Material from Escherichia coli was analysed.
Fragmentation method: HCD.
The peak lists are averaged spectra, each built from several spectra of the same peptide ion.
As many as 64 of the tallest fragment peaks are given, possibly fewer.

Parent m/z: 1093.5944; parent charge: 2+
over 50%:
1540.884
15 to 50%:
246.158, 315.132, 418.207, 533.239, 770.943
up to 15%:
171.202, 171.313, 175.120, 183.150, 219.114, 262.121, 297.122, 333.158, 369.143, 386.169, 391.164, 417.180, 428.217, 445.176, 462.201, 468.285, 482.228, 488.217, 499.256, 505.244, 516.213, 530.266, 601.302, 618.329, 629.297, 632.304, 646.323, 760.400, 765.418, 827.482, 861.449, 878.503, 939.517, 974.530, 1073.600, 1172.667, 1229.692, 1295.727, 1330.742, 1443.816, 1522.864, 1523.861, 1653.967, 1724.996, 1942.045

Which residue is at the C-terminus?
Arginine, symbol R.

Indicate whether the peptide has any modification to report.
No modifications to list.

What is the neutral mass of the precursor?
2185.174 Da, where the mass equals 2 times (m/z − 1.00728).

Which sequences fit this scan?
* AFNEALPLTGVVLTKVDGDAR (99%)

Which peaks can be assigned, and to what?
175.120 y1+; 219.114 b2+; 246.158 y2+; 262.121 int FN; 297.122 int NEA-H2O; 315.132 int NEA; 333.158 b3+; 391.164 int FNE; 418.207 y4+; 428.217 int NEAL; 445.176 b4-NH3+; 462.201 b4+; 468.285 int PLTGV; 505.244 a5+; 516.213 b5-NH3+; 533.239 b5+; 618.329 a6+; 629.297 b6-NH3+; 632.304 y6+; 646.323 b6+; 760.400 y7+; 770.943 y15++; 827.482 b16++; 861.449 y8+; 974.530 y9+; 1073.600 y10+; 1172.667 y11+; 1229.692 y12+; 1330.742 y13+; 1443.816 y14+; 1522.864 y15-H2O+; 1523.861 y15-NH3+; 1540.884 y15+; 1653.967 b16+; 1724.996 y17+

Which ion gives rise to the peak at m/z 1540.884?
m/z 1540.884, ion y15+, the last 15 residues (PLTGVVLTKVDGDAR), charge 1+.